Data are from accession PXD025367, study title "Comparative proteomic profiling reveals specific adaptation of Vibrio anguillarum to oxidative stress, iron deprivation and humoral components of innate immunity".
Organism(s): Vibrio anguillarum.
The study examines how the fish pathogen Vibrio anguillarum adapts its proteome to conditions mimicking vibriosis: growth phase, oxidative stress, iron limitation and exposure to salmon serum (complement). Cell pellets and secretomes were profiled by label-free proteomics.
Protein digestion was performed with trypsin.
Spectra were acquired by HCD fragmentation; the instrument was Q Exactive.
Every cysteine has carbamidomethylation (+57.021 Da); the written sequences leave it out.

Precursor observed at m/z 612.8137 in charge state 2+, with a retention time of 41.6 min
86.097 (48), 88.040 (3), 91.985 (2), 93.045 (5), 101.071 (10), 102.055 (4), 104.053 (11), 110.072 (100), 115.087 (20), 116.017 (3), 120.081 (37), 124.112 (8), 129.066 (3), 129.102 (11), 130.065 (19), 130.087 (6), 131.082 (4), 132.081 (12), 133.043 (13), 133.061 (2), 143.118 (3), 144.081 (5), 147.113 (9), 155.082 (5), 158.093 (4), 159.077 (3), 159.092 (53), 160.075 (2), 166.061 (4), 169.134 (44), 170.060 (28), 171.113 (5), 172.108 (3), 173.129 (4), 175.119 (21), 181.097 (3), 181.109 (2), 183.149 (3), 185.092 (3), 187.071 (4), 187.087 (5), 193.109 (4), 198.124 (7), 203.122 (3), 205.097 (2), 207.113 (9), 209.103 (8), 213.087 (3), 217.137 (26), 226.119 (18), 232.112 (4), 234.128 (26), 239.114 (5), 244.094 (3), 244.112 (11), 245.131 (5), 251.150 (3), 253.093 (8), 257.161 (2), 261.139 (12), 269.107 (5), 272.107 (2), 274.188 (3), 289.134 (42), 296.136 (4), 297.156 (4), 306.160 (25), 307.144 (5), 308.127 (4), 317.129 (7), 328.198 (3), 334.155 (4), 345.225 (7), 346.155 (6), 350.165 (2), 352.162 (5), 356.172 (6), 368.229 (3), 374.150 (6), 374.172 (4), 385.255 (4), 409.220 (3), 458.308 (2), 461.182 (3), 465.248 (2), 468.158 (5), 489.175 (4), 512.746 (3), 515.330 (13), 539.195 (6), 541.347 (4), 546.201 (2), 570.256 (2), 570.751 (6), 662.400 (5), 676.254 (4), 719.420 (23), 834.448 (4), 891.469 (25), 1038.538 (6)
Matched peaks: {"y1": 175.119, "y2": 274.188, "y3": 345.225, "y4": 458.308, "y5": 515.330, "y6": 662.400, "y7": 719.420, "y8": 834.448, "y9": 891.469, "y10": 1038.538, "b2": 334.155, "y1-NH3": 158.093, "y2-NH3": 257.161, "y3-NH3": 328.198, "a2": 306.160, "imm L/I": 86.097, "imm D": 88.040, "imm F": 120.081, "imm W": 159.092}
Peptide: WFGDGFGIAVR
ID confidence: almost certain
Formula: C59H81N15O14
Intensity explained: 30%
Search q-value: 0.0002
Observed mass: 1223.613 Da